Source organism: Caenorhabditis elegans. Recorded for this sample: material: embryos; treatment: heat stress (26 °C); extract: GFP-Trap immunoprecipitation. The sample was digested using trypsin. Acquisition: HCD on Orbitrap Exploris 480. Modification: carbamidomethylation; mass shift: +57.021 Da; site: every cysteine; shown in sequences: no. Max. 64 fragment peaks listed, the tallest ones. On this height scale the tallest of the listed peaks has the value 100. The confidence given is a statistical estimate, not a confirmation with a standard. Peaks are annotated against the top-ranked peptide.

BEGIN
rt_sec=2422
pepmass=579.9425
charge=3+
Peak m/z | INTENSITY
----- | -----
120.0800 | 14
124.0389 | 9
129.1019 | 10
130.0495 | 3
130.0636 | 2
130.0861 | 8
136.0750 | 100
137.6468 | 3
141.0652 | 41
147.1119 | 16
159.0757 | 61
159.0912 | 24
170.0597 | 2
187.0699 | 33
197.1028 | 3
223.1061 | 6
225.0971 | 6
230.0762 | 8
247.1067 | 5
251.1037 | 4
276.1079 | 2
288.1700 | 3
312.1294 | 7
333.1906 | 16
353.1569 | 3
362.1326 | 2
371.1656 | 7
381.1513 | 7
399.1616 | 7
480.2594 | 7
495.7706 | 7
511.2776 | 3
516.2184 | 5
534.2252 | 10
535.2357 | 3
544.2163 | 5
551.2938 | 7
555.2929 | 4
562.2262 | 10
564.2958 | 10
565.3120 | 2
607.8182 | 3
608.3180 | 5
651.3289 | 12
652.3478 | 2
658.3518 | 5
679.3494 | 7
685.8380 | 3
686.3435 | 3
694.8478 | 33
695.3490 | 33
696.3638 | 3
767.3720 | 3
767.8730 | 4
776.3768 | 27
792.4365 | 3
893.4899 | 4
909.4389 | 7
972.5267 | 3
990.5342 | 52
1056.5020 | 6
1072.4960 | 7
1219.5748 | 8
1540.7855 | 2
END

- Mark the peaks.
  - immonium Y, 136.0750
- a2, 159.0757
- y8, 990.5342
- y12^2+i, 695.3490
- b2, 187.0699
- y12^2, 694.8478
- y13^2, 776.3768
- immonium W, 159.0912
- y2, 333.1906
- y1, 147.1119
- immonium F, 120.0800
- y11^2, 651.3289
- y9^2, 564.2958
- y1-H2O, 129.1019
- y1-NH3, 130.0861
- y4, 551.2938
- y3, 480.2594
- int SSH, 312.1294
- y5, 679.3494
- y8^2, 495.7706
- int SSSH, 399.1616
- int SH, 225.0971
- int PTIQAF, 658.3518
- y13-NH3^2, 767.8730
- y9-H2O^2, 555.2929
- y7, 893.4899
- y12-H2O^2+i, 686.3435
- y13-H2O^2, 767.3720
- int SH-CO, 197.1028
- y12-H2O^2, 685.8380
- y6, 792.4365
- y8-H2O, 972.5267
- y10^2, 607.8182

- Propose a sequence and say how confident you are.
  * GEYSSSHPTIQAFWK	0.90